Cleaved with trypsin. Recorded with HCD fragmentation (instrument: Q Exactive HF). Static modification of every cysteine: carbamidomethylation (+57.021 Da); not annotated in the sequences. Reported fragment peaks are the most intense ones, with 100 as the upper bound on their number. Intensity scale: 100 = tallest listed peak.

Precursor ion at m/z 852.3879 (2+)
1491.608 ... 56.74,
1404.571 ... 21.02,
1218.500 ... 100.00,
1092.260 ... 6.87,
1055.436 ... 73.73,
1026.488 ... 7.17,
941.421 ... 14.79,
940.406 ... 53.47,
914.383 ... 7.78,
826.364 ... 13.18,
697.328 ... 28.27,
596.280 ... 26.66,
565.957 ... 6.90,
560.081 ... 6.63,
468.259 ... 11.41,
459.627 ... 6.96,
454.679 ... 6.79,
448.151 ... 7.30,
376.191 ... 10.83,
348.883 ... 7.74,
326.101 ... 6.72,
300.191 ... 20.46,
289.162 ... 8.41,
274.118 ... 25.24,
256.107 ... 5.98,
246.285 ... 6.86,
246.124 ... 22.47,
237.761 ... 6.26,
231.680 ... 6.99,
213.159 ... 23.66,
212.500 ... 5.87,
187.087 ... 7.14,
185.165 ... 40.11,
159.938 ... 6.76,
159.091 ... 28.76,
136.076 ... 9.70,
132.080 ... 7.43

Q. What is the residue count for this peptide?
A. 14 residues in total.

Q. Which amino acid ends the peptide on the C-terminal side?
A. R (arginine).

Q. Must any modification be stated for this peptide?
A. Nope.

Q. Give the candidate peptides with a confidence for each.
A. VLSWYDNETGYSNR, confident

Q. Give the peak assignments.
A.
ion	m/z
imm(Y)	136.076
imm(W)	159.091
a(2)	185.165
b(2)	213.159
int SW-CO	246.124
int SW-H2O	256.107
int SW	274.118
y(2)	289.162
b(3)	300.191
y(3)	376.191
b(4)-H2O	468.259
y(5)	596.280
y(6)	697.328
y(7)	826.364
y(8)	940.406
y(9)	1055.436
y(10)	1218.500
y(11)	1404.571
y(12)	1491.608

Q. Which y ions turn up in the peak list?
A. y2, y3, y5, y6, y7, y8, y9, y10, y11 and y12.

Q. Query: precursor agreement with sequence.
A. Calc. m/z 852.3866, error +1.5 ppm.

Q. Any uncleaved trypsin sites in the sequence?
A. No.

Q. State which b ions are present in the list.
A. b2 and b3.